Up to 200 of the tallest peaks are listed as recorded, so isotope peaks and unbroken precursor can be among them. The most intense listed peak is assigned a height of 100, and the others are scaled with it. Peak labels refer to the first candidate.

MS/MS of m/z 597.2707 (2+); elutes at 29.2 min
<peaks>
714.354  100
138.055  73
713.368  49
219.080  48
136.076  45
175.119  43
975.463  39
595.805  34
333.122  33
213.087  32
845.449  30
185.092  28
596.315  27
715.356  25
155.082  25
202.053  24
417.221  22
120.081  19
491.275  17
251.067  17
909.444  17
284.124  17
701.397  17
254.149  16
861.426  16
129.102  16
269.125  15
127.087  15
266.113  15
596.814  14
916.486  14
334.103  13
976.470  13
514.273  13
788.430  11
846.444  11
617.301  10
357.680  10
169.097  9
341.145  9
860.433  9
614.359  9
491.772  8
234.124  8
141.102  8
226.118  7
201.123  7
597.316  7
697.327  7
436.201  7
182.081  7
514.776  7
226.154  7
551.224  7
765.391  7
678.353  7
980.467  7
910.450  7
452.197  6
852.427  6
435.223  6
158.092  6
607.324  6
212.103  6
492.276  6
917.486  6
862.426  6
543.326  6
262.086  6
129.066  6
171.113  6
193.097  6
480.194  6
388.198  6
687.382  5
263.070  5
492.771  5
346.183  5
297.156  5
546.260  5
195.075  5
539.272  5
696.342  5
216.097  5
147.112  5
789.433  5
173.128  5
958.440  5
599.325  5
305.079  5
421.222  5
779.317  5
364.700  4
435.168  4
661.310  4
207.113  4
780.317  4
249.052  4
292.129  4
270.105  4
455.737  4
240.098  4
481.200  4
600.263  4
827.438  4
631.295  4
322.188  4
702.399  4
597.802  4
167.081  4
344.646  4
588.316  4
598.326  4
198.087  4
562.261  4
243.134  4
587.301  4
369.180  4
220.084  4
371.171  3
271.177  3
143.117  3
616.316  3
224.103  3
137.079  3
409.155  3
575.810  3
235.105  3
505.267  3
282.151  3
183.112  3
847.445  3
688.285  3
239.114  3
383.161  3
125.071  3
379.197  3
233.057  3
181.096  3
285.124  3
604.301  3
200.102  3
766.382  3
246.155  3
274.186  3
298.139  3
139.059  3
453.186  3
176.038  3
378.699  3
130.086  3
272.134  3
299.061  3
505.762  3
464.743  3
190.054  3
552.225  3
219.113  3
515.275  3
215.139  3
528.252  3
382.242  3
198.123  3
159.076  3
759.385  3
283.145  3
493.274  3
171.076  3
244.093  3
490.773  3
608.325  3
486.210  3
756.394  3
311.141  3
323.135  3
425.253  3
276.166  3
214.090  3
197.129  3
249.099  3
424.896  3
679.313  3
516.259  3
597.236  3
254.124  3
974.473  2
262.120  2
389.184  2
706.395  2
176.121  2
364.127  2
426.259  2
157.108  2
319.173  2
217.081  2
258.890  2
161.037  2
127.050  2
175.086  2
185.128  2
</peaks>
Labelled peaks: 714.35 [y7]; 219.08 [b2]; 175.12 [y1]; 975.46 [y9]; 333.12 [b3]; 715.36 [y7 isotope]; 155.08 [b2-CH4SO]; 417.22 [y4]; 120.08 [F immonium]; 861.43 [y8]; 269.13 [b3-CH4SO]; 976.47 [y9 isotope]; 617.30 [y6]; 357.68 [y7++]; 697.33 [y7-NH3]; 452.20 [a4]; 158.09 [y1-NH3]; 862.43 [y8 isotope]; 480.19 [b4]; 346.18 [y3]; 546.26 [y5]; 958.44 [y9-NH3]; 481.20 [b4 isotope]; 369.18 [int(PAQ[Deamidated]A)]; 220.08 [b2 isotope]; 409.16 [int(M[Oxidation]NF)]; 298.14 [int(PAQ[Deamidated])]; 272.13 [y2-NH3]; 176.12 [y1 isotope]; 157.11 [y1-H2O]
Peptide call: AM[Oxidation]NFPAQ[Deamidated]AGNR
Confidence in the match: 98%
Chemical formula: C49H76N16O17S; Theoretical neutral mass: 1192.5295 Da; Intensity explained: 30%; Backbone bonds with an ion: 8 of 10; Observed mass: 1192.527 Da; Residues whose order the peaks leave open: A1-M2, G9-N10

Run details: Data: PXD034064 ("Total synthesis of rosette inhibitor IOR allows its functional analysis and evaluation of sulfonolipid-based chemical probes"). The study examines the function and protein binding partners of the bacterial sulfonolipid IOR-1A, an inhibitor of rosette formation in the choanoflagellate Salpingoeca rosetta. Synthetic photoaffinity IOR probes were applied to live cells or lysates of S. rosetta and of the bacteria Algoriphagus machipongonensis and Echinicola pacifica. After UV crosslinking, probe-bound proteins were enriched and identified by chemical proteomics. The peptides result from digestion with trypsin.